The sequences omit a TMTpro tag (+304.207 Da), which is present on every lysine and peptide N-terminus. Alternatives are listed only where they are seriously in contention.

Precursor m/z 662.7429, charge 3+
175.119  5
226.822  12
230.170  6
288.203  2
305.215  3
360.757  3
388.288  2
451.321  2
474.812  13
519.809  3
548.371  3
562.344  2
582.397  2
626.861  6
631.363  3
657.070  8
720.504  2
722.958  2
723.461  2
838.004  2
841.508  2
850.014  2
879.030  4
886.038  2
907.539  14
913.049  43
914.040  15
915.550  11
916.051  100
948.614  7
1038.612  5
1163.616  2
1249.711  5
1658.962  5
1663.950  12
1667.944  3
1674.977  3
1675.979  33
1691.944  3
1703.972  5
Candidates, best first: {"KGEDVEKLR": 0.99}
Monoisotopic mass: 1985.2091 Da | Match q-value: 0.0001 | Residues whose order the peaks leave open: G2-D4, V5-E6
Peak identities:
- 175.119: y1
- 288.203: y2
- 720.504: y3
- 360.757: y3(2+)
- 948.614: y5
- 474.812: y5(2+)
- 1249.711: y8
- 1038.612: b4
- 519.809: b4(2+)
- 850.014: b7(2+)
- 841.508: b7-NH3(2+)
- 657.070: p-NH3(3+)
- 305.215: tag ion

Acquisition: Proteolytic enzyme: trypsin. Instrument = Orbitrap Fusion Lumos.